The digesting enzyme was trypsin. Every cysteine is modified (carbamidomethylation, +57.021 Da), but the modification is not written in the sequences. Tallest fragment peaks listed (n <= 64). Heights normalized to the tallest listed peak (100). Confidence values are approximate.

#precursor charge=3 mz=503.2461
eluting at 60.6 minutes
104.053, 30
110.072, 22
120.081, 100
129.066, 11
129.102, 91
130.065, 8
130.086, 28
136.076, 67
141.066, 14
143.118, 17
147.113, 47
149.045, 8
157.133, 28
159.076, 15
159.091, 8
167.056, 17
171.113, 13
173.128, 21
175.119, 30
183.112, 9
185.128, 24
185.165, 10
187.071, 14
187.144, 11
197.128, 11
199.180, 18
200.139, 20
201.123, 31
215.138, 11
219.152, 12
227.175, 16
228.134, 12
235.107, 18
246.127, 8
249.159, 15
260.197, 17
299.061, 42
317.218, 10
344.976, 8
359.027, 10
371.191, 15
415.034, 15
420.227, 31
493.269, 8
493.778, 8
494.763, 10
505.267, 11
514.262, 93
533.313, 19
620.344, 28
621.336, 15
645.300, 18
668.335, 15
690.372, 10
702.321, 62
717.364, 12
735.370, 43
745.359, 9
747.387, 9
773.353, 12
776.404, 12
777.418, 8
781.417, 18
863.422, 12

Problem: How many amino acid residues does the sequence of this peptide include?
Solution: Its length is 13 residues.

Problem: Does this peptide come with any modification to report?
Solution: No, none.

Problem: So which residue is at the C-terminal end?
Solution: Lysine, symbol K.

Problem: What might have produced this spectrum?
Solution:
1. RIEDMGADSICIK [99%]

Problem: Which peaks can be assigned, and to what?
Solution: 147.113 [y1], 260.197 [y2], 420.227 [y3], 533.313 [y4], 620.344 [y5], 735.370 [y6], 863.422 [y8], 514.262 [b4], 645.300 [b5], 702.321 [b6], 773.353 [b7], 129.102 [y1-H2O], 130.086 [y1-NH3], 717.364 [y6-H2O], 104.053 [imm(M)]

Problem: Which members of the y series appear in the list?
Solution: y1, y2, y3, y4, y5, y6 and y8.